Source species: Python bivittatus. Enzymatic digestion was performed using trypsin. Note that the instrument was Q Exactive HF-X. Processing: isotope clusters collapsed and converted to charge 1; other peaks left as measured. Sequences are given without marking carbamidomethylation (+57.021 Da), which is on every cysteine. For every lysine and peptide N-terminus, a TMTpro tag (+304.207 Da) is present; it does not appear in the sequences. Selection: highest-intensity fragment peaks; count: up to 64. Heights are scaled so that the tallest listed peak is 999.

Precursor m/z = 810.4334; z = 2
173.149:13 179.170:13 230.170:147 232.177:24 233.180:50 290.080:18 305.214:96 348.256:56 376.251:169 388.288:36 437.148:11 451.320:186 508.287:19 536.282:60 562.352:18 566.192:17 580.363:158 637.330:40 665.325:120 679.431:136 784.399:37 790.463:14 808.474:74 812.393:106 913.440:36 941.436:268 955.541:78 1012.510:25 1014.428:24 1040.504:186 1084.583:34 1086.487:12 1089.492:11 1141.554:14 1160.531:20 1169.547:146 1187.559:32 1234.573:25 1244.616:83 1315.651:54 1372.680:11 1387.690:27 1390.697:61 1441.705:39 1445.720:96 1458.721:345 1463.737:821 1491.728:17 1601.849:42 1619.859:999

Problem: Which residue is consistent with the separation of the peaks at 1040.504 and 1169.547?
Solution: The distance between the peaks is 129.043, which fits the residue mass of glutamate (E), 129.043.

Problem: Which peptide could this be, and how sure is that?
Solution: ACEFEVEK (prob. 0.99)

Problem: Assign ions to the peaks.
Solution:
1619.859 precursor
941.436 b5
1040.504 b6
451.320 y1
376.251 b1
580.363 y2
1169.547 b7
679.431 y3
665.325 b3
812.393 b4
305.214 intact tag
1244.616 y7
955.541 y5
808.474 y4
536.282 b2
348.256 a1
637.330 a3
784.399 a4
913.440 a5
1084.583 y6
1012.510 a6
508.287 a2
562.352 y2-H2O
566.192 int(CEFE)
1141.554 a7
790.463 y4-H2O
437.148 int(CEF)

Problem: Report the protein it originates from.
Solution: Titin (TTN, A0A9F5I8Y1), residues 26809 to 26816.

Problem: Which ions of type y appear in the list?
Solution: y1, y2, y3, y4, y5, y6 and y7.